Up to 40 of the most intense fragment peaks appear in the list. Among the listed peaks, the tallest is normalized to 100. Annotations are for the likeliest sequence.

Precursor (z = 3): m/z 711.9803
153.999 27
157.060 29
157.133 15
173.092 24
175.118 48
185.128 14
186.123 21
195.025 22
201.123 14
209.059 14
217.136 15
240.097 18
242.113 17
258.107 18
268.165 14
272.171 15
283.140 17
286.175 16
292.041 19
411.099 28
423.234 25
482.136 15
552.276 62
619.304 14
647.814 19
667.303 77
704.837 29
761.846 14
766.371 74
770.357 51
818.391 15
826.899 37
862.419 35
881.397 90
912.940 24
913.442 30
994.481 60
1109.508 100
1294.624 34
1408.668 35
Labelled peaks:
y1 175.118
y3 423.234
y4 552.276
y5 667.303
y6 766.371
y7 881.397
y8 994.481
y9 1109.508
y10(2+) 619.304
y11 1294.624
y11(2+) 647.814
y12 1408.668
y12(2+) 704.837
y13(2+) 770.357
y14(2+) 826.899
y15(2+) 862.419
y16(2+) 912.940
b3 411.099
b4 482.136
y13-17(2+) 761.846
y14-17(2+) 818.391
b2-18 292.041
a1 195.025
internal AL-28 157.133
internal TA 173.092
internal AL 185.128
internal GK 186.123
internal TAL-18 268.165
internal TAL 286.175
y16(2+) isotope 913.442
Possible peptides: {"C(+119.00)STALMNGKDLDVDETFR": "90%"}
Modifications: cysteinylation on C1
Molecular formula: C86H140N24O33S3
Calculated mass: 2132.9177 Da
Error: +0.7 ppm
Bonds covered: 15 of 17
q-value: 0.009
Protein: Sodium/potassium-transporting ATPase subunit alpha (A4LAB2)
Residues: 523-540
Precursor neutral mass: 2132.919 Da
Order taken from the database: C1-S2, T16-F17

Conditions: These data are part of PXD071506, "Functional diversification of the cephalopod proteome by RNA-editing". Species in the dataset: Homo sapiens and Doryteuthis pealeii. The proteins underwent trypsin digestion. Instrument: Orbitrap Exploris 480 (fragmentation by HCD).